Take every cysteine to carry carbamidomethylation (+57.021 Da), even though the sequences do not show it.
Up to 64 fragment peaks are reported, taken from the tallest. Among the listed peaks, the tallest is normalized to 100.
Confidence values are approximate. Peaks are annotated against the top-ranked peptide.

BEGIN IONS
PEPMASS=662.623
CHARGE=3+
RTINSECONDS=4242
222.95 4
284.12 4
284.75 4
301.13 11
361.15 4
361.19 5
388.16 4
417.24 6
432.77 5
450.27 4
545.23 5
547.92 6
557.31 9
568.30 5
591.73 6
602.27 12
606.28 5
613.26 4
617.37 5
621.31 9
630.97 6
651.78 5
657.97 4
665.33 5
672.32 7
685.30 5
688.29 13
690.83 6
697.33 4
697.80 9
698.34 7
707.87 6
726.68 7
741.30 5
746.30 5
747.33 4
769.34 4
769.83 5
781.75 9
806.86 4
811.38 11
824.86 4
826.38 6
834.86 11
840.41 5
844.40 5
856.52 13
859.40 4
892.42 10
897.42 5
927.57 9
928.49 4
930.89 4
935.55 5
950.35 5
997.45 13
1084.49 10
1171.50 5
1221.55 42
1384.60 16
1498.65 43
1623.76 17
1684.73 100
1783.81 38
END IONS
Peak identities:
mz,ion
568.30,y4
697.33,y5
811.38,y6
997.45,y7
1084.49,y8
1221.55,y9
1384.60,y10
1498.65,y11
1684.73,y12
1783.81,y13
892.42,y13 2+
602.27,y9-H2O 2+
284.12,b3-H2O
388.16,int YHS
Likeliest peptide: DSVWNYHSWNEVYMR
Match confidence: 0.99
Formula: C90H120N24O26S; Explained intensity: 50%; Bond coverage: 10 of 14; Order not shown by the fragments: D1-S2, V12-R15

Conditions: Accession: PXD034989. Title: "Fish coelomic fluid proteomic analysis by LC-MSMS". Proteins were subjected to digestion with trypsin. Instrument of acquisition: timsTOF Pro.